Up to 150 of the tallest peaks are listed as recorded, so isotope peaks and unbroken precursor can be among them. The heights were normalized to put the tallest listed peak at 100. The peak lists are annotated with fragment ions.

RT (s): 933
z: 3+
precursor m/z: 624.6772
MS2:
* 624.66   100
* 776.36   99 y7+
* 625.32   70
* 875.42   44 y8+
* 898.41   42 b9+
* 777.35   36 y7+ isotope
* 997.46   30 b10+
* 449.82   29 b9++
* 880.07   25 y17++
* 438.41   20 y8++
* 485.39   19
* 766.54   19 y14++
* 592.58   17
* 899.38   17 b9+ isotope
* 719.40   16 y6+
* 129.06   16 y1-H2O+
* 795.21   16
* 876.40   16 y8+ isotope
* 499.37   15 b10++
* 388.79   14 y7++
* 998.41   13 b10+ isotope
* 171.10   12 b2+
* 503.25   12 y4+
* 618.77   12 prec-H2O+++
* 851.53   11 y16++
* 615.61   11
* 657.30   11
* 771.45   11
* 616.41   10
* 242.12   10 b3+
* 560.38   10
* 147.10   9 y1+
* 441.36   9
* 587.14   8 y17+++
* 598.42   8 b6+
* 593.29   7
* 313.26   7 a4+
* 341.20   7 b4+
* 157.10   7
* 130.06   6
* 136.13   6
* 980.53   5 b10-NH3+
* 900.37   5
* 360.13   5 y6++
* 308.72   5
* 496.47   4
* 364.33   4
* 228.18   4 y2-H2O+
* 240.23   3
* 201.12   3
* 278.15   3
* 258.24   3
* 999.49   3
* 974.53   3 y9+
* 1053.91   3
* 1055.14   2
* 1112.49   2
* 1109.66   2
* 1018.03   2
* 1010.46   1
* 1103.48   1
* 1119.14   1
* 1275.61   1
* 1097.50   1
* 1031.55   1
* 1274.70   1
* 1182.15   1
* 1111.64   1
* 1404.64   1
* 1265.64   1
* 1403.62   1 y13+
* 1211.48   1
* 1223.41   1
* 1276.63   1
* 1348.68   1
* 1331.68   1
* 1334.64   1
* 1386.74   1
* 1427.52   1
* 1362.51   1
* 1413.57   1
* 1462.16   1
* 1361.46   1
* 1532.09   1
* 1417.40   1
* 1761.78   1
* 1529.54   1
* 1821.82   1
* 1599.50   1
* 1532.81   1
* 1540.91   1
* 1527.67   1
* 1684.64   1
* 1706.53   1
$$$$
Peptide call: IGAVKEGENVVGSETRVK
Chance of being right: 99%
PTMs: none
Molecular formula: C79H138N24O28
Matched intensity: 60%
Bonds covered: 12 of 17
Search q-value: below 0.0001
Order not shown by the fragments: G7-N9, S13-E14, T15-V17

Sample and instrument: Cleaved with trypsin. Fragmentation was carried out by HCD, with Orbitrap Fusion as the instrument. Fragment masses are of low resolution, good to about 0.5 m/z.